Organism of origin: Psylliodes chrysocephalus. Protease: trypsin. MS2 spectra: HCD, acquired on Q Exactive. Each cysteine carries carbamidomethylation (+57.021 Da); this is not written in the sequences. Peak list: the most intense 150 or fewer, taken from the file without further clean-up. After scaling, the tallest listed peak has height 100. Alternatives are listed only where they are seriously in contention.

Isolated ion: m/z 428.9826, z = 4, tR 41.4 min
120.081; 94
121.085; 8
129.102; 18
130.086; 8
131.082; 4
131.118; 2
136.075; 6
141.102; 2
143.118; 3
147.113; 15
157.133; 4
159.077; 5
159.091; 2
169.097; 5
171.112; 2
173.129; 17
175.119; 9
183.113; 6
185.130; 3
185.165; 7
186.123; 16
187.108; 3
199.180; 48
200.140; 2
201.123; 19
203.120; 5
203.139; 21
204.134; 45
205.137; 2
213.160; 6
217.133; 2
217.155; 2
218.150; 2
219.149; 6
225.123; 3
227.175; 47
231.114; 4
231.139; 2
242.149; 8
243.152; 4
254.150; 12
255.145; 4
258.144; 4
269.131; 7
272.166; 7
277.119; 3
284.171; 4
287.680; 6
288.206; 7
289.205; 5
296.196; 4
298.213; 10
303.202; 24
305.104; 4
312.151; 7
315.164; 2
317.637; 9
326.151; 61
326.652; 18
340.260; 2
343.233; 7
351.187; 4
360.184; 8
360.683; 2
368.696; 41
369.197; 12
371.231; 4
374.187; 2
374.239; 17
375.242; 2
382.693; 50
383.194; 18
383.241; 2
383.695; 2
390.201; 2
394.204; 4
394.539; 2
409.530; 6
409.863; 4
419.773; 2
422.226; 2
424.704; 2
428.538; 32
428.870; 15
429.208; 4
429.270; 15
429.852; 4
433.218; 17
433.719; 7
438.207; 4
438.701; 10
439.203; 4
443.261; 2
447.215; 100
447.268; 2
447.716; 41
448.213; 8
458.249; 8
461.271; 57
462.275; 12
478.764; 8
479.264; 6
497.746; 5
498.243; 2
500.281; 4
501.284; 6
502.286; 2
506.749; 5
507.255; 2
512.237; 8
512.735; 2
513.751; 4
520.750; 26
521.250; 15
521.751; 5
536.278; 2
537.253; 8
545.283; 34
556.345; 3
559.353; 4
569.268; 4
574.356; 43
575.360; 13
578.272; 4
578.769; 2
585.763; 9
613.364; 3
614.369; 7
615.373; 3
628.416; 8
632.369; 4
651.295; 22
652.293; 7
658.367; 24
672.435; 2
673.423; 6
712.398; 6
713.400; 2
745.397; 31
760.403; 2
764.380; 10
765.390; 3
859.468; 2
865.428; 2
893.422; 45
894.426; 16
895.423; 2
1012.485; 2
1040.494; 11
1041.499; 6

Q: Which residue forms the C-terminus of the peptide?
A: That is lysine (K).

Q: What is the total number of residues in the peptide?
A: 16 residues long.

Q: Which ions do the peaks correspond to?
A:
b_8 2+	447.215
imm(F)	120.081
b_6 2+	326.151
y_5	461.271
b_7 2+	382.693
y_2	204.134
b_8	893.422
y_6	574.356
b_8 2+ 13C	447.716
b_9 2+	520.750
y_3	303.202
b_6	651.295
internal-LS	201.123
y_1-H2O	129.102
b_7 2+ 13C	383.194
b_6 2+ 13C	326.652
y_4	374.239
internal-LS-CO	173.129
y_2-H2O	186.123
b_8 13C	894.426
y_1	147.113
b_9 2+ 13C	521.250
y_6 13C	575.360
y_5 13C	462.275
b_9	1040.494
b_8-NH3 2+	438.701
b_7	764.380
b_6-NH3 2+	317.637
b_8 2+ 13C2	448.213
b_5	537.253
b_9-NH3 2+	512.237
y_1-NH3	130.086
imm(F) 13C	121.085
b_5 2+	269.131
b_6 13C	652.293
internal-VL-CO	185.165
b_9 13C	1041.499
internal-LS-H2O	183.113
y_6 2+	287.680
internal-VL	213.160
y_7	673.423
b_9 2+ 13C2	521.751
internal-SA	159.077
b_3	351.187
internal-SA-CO	131.082
internal-SAV	258.144
internal-VLSA	371.231
b_8-H2O 2+	438.207
b_8-NH3 2+ 13C	439.203
y_6-H2O	556.345
y_2-NH3	187.108
internal-AV-CO	143.118
internal-EF	277.119
b_7 13C	765.390
internal-SAVG	315.164
b_8 13C2	895.423
y_2 13C	205.137
b_9-NH3 2+ 13C	512.735
b_7 2+ 13C2	383.695
b_4	422.226
y_4 13C	375.242
y_5-H2O	443.261
internal-LEF	390.201
internal-AV	171.112
a_8	865.428
y_5 2+	231.139

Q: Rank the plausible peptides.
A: RGHADNLEFVLSAVGK (confidence 0.99)

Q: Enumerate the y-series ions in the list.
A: y1, y2, y3, y4, y5, y6 and y7.

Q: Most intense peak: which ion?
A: For m/z 447.215, the assignment is b_8 2+: the first 8 residues (RGHADNLE), charge 2+.

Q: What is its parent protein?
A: Fatty acid synthase (PSYICH_LOCUS15116, A0A9P0DBQ1), residues 801 to 816.

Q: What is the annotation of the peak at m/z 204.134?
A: m/z 204.134 = y_2; the last 2 residues (GK), charge 1+.